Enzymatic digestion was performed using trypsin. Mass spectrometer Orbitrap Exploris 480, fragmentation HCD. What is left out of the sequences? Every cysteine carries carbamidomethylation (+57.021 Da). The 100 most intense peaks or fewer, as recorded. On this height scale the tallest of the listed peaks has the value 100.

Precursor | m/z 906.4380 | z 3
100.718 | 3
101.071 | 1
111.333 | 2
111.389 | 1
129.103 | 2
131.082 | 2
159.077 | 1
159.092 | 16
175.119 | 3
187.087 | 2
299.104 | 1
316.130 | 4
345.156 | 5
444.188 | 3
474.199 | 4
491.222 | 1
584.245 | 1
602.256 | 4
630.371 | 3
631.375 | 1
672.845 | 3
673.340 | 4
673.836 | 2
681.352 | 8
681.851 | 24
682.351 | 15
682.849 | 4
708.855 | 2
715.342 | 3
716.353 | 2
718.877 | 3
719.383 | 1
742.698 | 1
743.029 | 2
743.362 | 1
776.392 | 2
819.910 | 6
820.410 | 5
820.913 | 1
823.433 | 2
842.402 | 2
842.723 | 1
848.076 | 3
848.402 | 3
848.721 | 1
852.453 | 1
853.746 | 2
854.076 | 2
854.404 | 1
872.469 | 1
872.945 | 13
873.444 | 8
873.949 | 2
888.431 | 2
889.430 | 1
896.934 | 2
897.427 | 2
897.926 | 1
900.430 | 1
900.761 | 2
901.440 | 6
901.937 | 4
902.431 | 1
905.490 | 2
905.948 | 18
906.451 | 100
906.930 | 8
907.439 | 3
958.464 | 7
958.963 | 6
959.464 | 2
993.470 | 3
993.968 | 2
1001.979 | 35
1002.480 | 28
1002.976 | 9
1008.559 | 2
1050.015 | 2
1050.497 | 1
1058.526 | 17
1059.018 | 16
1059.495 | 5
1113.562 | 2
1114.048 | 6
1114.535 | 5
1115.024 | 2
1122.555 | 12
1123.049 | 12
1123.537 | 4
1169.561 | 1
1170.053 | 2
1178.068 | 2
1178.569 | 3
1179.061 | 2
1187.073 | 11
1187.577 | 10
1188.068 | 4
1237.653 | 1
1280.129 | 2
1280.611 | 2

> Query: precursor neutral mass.
In daltons, 2716.292, from (m/z − 1.00728) × 3.

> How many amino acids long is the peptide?
Length: 23 residues.

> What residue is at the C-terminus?
Arginine, R.

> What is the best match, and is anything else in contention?
1) SAWEQISNYSDQATQGVKEKYER - 0.99

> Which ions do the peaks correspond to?
  101.071 Imm-Q
  131.082 a2
  159.077 b2
  159.092 Imm-W
  175.119 y1
  316.130 int. WE
  345.156 b3
  444.188 int. WEQ
  474.199 b4
  584.245 b5-H2O
  602.256 b5
  715.342 b6
  718.877 y12^2
  719.383 y12^2 M+1
  776.392 y13^2
  819.910 y14^2
  820.410 y14^2 M+1
  820.913 y14^2 M+2
  852.453 y6
  853.746 y21^3
  854.076 y21^3 M+1
  854.404 y21^3 M+2
  900.430 parent-H2O^3
  900.761 parent-H2O^3 M+1
  901.440 y15^2
  901.937 y15^2 M+1
  902.431 y15^2 M+2
  958.464 y16^2
  958.963 y16^2 M+1
  959.464 y16^2 M+2
  993.470 y17-NH3^2
  993.968 y17-NH3^2 M+1
  1001.979 y17^2
  1002.480 y17^2 M+1
  1002.976 y17^2 M+2
  1008.559 y8
  1050.015 y18-NH3^2
  1058.526 y18^2
  1113.562 y19-H2O^2
  1114.048 y19-NH3^2
  1122.555 y19^2
  1123.049 y19^2 M+1
  1178.068 y20-H2O^2
  1178.569 y20-NH3^2
  1179.061 y20-NH3^2 M+1
  1187.073 y20^2
  1187.577 y20^2 M+1
  1237.653 y10
  1280.129 y21^2